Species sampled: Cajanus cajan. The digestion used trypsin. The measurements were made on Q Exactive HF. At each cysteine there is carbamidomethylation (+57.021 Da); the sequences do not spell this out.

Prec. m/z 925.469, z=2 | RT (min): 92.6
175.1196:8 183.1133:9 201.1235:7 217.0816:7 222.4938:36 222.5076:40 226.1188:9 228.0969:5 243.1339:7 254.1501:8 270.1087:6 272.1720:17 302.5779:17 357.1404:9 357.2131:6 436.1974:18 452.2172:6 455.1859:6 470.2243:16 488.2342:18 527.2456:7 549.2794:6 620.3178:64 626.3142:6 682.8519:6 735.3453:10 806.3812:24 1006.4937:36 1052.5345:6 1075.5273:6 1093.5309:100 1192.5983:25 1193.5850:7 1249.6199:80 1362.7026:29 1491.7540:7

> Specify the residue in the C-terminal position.
Arginine, R.

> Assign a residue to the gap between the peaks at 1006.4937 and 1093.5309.
The distance between the peaks is 87.0372, which fits the residue mass of serine (S), 87.0320.

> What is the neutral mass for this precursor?
In daltons, 1848.923, from (m/z − 1.00728) × 2.

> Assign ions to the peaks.
175.1196 y1
436.1974 y3
549.2794 y4
620.3178 y5
735.3453 y6
806.3812 y7
1006.4937 y9
1093.5309 y10
1192.5983 y11
1249.6199 y12
1362.7026 y13
1491.7540 y14
201.1235 b2
488.2342 b5
1075.5273 y10-H2O
183.1133 b2-H2O
254.1501 b3-H2O
470.2243 b5-H2O
217.0816 internal SE
243.1339 internal EL
357.2131 internal LGVS

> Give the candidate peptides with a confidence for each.
#1 ISASELGVSSLADAITCR	99%

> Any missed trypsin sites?
The peptide contains none.

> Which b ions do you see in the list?
b2 and b5.